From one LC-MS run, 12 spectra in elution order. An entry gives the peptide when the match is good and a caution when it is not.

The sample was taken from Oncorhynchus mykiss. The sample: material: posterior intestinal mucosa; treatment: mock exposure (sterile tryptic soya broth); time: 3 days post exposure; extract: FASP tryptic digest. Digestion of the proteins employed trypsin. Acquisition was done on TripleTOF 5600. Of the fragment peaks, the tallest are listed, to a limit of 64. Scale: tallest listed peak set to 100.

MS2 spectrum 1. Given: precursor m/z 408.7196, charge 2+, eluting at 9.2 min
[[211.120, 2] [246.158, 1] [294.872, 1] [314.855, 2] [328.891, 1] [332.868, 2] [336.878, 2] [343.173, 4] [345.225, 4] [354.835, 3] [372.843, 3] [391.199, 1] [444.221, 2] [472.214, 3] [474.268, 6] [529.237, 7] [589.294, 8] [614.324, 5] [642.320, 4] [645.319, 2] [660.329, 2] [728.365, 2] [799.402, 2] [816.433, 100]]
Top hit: ARDEGIR (95%)
Interpreted peaks:
b2-NH3+: 211.12
b3+: 343.17
y3+: 345.23
a4+: 444.22
b4+: 472.21
y4+: 474.27
b5+: 529.24
y5+: 589.29
a6+: 614.32
b6+: 642.32
y6-NH3+: 728.37
parent+: 816.43

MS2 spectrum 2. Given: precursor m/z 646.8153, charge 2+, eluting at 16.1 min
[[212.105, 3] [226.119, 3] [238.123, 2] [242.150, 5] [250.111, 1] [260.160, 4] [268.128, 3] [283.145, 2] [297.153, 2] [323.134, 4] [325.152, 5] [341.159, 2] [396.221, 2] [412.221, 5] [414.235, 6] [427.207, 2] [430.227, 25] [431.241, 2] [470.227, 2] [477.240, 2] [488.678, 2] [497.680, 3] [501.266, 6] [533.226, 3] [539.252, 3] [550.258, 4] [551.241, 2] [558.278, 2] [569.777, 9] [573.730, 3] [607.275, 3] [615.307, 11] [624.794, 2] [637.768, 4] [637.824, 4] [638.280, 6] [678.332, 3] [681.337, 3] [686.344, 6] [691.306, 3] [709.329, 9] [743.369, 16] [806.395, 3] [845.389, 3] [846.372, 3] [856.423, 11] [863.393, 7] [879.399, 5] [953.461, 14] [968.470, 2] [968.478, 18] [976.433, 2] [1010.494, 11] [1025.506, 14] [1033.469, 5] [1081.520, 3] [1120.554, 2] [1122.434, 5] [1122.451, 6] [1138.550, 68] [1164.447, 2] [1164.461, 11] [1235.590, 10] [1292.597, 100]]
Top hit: SKGYNGALPEAW (40%)
Interpreted peaks:
b5-NH3+: 533.23
b5+: 550.26
b6+: 607.28
y5+: 615.31
y6+: 686.34
y7+: 743.37

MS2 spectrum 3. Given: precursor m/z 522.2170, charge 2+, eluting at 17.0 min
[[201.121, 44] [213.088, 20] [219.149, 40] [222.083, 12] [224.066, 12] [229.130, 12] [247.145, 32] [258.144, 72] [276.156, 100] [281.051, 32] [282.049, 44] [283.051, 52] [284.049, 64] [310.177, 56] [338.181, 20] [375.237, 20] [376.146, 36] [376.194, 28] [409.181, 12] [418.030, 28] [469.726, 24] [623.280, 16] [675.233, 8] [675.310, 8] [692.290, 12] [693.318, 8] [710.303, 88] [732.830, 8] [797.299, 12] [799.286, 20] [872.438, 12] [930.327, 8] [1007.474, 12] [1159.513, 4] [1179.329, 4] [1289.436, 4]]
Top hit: unidentified

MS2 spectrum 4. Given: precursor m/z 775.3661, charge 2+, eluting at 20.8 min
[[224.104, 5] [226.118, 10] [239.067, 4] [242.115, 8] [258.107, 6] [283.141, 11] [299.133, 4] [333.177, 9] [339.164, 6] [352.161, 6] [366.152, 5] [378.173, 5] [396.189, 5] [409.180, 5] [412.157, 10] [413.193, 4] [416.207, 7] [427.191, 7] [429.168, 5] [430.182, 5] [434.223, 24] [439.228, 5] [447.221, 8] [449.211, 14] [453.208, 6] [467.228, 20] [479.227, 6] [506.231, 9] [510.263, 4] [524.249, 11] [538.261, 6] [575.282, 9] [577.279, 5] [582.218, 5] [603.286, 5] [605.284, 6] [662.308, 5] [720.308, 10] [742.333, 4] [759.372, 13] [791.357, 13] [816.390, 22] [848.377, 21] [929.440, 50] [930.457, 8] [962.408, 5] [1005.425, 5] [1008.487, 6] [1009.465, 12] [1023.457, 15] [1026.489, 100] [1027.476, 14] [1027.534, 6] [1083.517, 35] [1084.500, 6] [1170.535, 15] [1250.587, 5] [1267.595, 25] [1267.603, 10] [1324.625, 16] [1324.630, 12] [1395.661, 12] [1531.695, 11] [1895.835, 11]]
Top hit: not identified

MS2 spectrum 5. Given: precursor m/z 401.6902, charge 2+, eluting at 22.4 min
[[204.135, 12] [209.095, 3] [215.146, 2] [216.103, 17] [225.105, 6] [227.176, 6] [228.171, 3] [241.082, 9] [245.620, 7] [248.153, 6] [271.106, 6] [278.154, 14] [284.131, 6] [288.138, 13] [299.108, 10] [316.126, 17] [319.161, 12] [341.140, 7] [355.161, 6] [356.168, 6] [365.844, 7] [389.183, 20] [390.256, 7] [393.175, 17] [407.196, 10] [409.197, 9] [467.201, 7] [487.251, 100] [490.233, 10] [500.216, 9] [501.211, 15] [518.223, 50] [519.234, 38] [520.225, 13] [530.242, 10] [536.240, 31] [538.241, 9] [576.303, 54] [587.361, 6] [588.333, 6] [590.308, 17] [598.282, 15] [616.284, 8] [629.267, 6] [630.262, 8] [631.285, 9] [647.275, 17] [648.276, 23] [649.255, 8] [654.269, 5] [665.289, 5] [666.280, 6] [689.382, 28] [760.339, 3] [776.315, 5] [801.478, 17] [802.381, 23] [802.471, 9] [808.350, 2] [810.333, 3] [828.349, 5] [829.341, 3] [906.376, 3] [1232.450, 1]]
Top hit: WEPADGK (30%)
Interpreted peaks:
y2+: 204.14
a2+: 288.14
b2+: 316.13
y3+: 319.16
parent-NH3++: 393.18
y5+: 487.25
y6-H2O+: 598.28
y6+: 616.28

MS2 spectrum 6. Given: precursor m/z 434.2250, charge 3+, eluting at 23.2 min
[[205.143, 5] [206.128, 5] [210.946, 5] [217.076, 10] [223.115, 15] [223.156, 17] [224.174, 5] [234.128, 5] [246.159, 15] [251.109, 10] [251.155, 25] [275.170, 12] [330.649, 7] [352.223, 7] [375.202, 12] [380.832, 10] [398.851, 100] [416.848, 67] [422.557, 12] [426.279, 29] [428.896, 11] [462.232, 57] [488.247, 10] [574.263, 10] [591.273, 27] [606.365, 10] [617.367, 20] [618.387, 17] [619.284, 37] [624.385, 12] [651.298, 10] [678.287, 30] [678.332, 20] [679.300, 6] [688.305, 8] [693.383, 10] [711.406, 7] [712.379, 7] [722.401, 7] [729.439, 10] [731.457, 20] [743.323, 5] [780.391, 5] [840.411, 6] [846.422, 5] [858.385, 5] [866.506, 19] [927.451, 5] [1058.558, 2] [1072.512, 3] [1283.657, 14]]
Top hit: no reliable match

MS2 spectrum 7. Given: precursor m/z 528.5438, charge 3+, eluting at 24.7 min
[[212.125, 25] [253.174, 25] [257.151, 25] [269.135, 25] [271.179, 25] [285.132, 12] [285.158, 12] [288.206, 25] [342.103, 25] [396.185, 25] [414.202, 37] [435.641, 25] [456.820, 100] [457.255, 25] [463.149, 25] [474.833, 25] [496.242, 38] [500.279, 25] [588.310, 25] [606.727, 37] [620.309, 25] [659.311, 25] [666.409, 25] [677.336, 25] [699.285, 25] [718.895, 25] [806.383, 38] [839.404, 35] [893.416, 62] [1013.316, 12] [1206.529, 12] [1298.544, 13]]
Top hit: none found

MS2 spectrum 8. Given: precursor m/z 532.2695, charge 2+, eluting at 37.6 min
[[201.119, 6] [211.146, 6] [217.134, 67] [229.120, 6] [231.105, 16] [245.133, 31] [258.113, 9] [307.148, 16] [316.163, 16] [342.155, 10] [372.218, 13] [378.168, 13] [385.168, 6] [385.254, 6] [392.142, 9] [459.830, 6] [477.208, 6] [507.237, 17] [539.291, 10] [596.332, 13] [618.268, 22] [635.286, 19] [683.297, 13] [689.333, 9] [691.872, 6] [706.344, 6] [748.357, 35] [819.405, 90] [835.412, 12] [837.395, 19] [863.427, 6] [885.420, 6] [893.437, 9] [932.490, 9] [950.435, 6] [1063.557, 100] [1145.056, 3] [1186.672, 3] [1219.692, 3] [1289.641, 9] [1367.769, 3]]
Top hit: MLAIQEAC[Carbamidomethyl]K (85%)
Interpreted peaks:
a2+: 217.13
b2+: 245.13
y2+: 307.15
b3+: 316.16
b5-H2O+: 539.29
y5+: 635.29
y6+: 748.36
y7+: 819.41
y8+: 932.49

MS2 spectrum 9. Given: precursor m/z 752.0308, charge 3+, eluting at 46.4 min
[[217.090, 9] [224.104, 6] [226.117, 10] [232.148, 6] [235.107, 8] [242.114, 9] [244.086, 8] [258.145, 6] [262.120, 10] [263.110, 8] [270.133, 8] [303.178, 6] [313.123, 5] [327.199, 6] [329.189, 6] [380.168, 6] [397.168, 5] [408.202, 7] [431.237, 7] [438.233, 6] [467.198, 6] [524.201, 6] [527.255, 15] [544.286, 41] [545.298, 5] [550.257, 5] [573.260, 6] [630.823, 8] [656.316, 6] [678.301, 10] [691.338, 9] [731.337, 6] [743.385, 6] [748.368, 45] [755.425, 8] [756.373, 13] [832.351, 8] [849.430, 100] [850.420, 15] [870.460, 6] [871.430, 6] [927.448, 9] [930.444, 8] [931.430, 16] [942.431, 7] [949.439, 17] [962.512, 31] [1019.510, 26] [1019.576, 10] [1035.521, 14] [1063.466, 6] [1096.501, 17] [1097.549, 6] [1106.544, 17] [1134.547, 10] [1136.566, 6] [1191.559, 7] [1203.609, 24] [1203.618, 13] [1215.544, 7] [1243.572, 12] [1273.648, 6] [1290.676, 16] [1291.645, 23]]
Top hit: unidentified

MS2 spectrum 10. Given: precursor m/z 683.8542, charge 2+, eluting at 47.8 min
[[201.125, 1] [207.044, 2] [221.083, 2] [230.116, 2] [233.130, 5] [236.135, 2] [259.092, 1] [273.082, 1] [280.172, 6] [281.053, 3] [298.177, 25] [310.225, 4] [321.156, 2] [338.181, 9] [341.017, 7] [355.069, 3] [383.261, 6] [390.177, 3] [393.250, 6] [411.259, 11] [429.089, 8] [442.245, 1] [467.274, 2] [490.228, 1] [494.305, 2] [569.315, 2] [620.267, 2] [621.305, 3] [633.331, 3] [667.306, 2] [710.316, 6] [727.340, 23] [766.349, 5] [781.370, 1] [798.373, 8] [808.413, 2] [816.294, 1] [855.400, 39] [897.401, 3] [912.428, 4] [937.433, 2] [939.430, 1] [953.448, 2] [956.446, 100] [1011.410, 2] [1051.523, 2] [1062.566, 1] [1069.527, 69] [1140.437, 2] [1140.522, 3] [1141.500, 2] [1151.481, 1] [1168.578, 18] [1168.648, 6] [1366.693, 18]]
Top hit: no reliable match

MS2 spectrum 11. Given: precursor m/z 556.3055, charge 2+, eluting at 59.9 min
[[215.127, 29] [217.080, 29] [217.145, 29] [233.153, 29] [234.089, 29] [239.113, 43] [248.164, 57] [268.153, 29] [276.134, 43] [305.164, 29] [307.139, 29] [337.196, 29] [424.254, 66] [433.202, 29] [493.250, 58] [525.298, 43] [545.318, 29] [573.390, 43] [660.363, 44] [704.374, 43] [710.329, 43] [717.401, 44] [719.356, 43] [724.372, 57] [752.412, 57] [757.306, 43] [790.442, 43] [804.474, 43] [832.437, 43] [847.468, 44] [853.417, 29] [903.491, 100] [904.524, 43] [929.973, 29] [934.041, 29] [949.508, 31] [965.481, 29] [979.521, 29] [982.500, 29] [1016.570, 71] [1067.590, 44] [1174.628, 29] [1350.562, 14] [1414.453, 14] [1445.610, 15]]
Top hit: none found

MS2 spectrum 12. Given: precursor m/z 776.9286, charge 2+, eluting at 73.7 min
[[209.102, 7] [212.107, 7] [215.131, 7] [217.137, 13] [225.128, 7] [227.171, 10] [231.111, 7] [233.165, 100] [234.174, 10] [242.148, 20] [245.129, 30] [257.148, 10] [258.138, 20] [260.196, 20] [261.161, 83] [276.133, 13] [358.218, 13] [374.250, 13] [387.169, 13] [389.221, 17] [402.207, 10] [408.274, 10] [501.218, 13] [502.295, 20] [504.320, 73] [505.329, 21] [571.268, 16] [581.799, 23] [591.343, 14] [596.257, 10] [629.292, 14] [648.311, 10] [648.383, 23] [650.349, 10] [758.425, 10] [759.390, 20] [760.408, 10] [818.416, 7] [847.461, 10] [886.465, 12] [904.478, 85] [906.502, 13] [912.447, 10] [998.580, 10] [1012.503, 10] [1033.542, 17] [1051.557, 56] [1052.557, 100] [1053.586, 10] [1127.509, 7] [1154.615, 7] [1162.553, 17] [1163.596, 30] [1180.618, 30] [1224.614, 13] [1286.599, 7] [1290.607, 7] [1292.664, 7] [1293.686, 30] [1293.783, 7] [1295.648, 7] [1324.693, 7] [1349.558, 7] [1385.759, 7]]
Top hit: no confident match